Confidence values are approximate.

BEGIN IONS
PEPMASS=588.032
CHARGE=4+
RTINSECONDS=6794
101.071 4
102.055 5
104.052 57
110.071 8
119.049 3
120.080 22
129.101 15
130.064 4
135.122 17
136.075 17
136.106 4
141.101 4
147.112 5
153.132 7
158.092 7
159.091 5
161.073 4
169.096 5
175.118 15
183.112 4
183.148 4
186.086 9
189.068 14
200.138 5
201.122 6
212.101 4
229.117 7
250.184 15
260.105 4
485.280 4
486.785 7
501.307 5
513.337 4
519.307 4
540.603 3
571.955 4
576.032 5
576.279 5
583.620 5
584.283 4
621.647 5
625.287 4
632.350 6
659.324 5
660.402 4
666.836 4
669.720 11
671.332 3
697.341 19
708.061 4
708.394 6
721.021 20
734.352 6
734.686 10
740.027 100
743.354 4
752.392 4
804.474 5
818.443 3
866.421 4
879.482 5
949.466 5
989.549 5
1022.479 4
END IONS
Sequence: MGANNLERMGLERMGANSLER - highly likely
Chemical formula: C93H161N33O32S3; Share of listed intensity explained: 49%; Bond coverage: 8 of 20; Species: Homo sapiens; Precursor neutral mass: 2348.099 Da; Order not shown by the fragments: N5-L6, R8-M9, G10-E20
Peak labels: 102.055 is imm(E); 104.052 is imm(M); 158.092 is y1-NH3; 161.073 is a2; 175.118 is y1; 183.112 is int. SL-H2O; 186.086 is int. AN; 189.068 is b2; 201.122 is int. SL; 260.105 is b3; 540.603 is y14^3+; 583.620 is y15^3+; 659.324 is y17^3+; 666.836 is y12^2+; 697.341 is y18^3+; 721.021 is y19^3+; 740.027 is y20^3+

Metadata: Organism of origin: Homo sapiens. Digested with trypsin. Acquired with HCD fragmentation.